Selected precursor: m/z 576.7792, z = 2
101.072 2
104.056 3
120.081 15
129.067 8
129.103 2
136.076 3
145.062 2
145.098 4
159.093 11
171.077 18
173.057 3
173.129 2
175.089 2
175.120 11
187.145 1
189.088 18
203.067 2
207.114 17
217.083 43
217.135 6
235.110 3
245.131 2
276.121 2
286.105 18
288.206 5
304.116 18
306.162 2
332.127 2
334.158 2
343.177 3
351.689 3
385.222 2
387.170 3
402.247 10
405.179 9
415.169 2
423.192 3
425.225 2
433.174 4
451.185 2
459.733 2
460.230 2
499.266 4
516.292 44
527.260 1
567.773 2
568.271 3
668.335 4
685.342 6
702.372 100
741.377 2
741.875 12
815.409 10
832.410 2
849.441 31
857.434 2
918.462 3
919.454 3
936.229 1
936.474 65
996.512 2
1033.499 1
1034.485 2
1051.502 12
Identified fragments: 175.120 (y1 +R), 288.206 (y2 +L), 402.247 (y3 +N), 516.292 (y4 +N), 702.372 (y5 +W), 351.689 (y5++), 849.441 (y6 +F), 425.225 (y6++), 936.474 (y7 +S), 1051.502 (y8 +D), 217.083 (b2 +TD), 304.116 (b3 +S), 451.185 (b4 +F), 385.222 (y3-NH3), 499.266 (y4-NH3), 685.342 (y5-NH3), 343.177 (y5-NH3++), 832.410 (y6-NH3), 918.462 (y7-H2O), 919.454 (y7-NH3), 459.733 (y7-H2O++), 460.230 (y7-NH3++), 1033.499 (y8-H2O), 1034.485 (y8-NH3), 286.105 (b3-H2O), 433.174 (b4-H2O), 189.088 (a2), 276.121 (a3), 423.192 (a4), 567.773 (parent-H2O++), 568.271 (parent-NH3++), 203.067 (int. DS), 207.114 (int. SF-CO), 235.110 (int. SF), 306.162 (int. FW-CO), 334.158 (int. FW), 120.081 (F immonium), 159.093 (W immonium)
Best match: TDSFWNNLR
Certainty: 0.99
Mass error: +6.8 ppm
Source protein: Helicase (C3Y92_03985, A0A4P6HH53)
Neutral mass: 1151.544 Da
Stretches of unproven order: none

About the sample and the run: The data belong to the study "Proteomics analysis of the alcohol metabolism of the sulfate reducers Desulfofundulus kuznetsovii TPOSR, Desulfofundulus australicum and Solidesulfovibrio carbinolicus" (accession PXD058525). Conditions of this sample: material: cells; genotype: wild type; treatment: electron donor: ethanol; dose: 20 mM; medium: sulfate basal medium with cobalt and vitamin B12; time: mid-exponential phase. Proteins were proteolysed with trypsin. Fragmentation: HCD; instrument: Orbitrap Exploris 480.